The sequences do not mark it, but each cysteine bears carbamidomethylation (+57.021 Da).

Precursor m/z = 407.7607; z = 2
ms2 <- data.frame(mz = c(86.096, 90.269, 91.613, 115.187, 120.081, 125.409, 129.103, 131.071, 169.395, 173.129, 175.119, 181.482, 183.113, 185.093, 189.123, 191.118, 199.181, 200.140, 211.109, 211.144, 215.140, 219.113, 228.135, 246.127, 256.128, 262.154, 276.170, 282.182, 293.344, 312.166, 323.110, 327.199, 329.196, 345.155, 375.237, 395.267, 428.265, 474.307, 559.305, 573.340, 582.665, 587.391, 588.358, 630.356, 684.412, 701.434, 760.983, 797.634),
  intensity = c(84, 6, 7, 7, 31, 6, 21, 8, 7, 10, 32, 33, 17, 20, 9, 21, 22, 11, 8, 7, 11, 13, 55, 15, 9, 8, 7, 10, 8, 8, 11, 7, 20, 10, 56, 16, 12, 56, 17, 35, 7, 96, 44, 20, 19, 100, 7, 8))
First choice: INLVLSR
Match confidence: 99%
Modified residues: none | Bonds covered: 6 of 6 | Observed mass: 813.507 Da
What each peak is: imm. L/I (86.096), y1 (175.119), a2 (200.140), b2-NH3 (211.109), b2 (228.135), y2 (262.154), y3 (375.237), y4 (474.307), y5 (587.391), y6-NH3 (684.412), y6 (701.434)

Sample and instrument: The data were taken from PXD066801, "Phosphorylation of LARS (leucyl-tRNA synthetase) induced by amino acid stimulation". The sample originates from Homo sapiens. Sample details: strain: HEK293T; material: cells; genotype: overexpression of FLAG-tagged LARS; extract: anti-FLAG affinity purification, in-gel digest of LARS band. Digestion: trypsin. Spectrometer: Orbitrap Eclipse.